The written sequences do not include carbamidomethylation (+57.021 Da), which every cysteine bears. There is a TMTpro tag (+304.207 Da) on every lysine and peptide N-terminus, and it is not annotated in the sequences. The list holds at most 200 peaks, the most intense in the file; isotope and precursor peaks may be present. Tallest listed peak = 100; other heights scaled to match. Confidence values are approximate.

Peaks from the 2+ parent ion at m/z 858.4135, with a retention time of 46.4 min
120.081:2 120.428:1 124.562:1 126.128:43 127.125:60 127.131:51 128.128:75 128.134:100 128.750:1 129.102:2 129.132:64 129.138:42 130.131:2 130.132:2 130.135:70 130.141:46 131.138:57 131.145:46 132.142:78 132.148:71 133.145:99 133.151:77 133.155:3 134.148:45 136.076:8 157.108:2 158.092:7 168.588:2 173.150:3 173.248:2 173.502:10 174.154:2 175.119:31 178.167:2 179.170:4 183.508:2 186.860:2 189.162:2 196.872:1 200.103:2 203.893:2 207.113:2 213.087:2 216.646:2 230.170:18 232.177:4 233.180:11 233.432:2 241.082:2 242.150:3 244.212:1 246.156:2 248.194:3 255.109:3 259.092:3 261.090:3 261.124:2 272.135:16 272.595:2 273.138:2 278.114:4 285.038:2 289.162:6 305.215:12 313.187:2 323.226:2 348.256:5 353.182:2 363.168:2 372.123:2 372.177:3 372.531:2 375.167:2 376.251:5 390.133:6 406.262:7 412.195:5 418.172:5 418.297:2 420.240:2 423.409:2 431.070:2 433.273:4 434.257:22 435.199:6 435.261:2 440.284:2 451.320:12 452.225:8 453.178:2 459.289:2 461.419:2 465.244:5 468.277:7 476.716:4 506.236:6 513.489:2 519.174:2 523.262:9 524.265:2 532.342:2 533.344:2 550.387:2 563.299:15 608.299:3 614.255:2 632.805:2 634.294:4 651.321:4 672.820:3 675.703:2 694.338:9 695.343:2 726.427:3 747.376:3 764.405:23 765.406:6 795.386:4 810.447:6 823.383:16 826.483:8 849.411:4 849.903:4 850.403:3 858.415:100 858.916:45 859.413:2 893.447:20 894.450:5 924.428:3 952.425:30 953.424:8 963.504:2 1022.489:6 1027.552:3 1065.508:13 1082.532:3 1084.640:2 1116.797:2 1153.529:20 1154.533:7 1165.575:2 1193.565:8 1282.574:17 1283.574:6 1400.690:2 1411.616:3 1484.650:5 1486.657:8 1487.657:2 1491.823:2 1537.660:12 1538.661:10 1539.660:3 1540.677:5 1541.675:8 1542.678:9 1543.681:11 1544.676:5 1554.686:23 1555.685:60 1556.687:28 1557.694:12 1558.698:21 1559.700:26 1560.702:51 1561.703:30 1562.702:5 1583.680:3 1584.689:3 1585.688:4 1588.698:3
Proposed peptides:
1. EEMEELQAYNR - 0.99
PTMs: only the fixed ones
Mass error: -1.9 ppm
Matched intensity: 74%
Bonds covered: 10 of 10
Precursor neutral mass: 1714.812 Da
Order not fixed by the main ion series: none
Assigned peaks: reporter = 126.128 | reporter = 127.125 | reporter = 127.131 | reporter = 128.128 | reporter = 128.134 | reporter = 129.132 | reporter = 129.138 | reporter = 130.131 | reporter = 130.132 | reporter = 130.135 | reporter = 130.141 | reporter = 131.138 | reporter = 131.145 | reporter = 132.142 | reporter = 132.148 | reporter = 133.145 | reporter = 133.151 | reporter = 133.155 | reporter = 134.148 | imm(Y) = 136.076 | y1-H2O = 157.108 | y1-NH3 = 158.092 | y1 = 175.119 | internal-QA = 200.103 | internal-EE-H2O = 241.082 | internal-LQ = 242.150 | internal-EE = 259.092 | internal-EM = 261.090 | y2-NH3 = 272.135 | y2-NH3 iso1 = 273.138 | internal-YN = 278.114 | y2 = 289.162 | whole tag = 305.215 | internal-LQA = 313.187 | internal-QAY = 363.168 | internal-EME-H2O = 372.123 | internal-EEL = 372.177 | internal-EME = 390.133 | a1 = 406.262 | b1 = 434.257 | y3-NH3 = 435.199 | b1 iso1 = 435.261 | y3 = 452.225 | y4-NH3 = 506.236 | internal-EMEE = 519.174 | y4 = 523.262 | y4 iso1 = 524.265 | b2 = 563.299 | y5-NH3 = 634.294 | y5 = 651.321 | b3 = 694.338 | b3 iso1 = 695.343 | y6-NH3 = 747.376 | y6 = 764.405 | y6 iso1 = 765.406 | a4 = 795.386 | b4 = 823.383 | precursor-H2O 2+ = 849.411 | precursor-NH3 2+ = 849.903 | precursor-NH3 2+ iso1 = 850.403 | precursor 2+ = 858.415 | precursor 2+ iso1 = 858.916 | precursor 2+ iso2 = 859.413 | y7 = 893.447 | y7 iso1 = 894.450 | a5 = 924.428 | b5 = 952.425 | b5 iso1 = 953.424 | y8 = 1022.489 | b6 = 1065.508 | y9 = 1153.529 | y9 iso1 = 1154.533 | a7 = 1165.575 | b7 = 1193.565 | y10 = 1282.574 | y10 iso1 = 1283.574

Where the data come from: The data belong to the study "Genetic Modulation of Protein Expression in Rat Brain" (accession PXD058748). Sample organism: Rattus norvegicus. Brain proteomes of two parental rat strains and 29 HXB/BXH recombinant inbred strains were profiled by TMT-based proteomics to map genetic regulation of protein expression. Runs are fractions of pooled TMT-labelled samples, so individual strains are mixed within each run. Sample details: material: whole brain. Digestion protease: trypsin. Spectra were acquired by HCD fragmentation; the instrument was Orbitrap Fusion.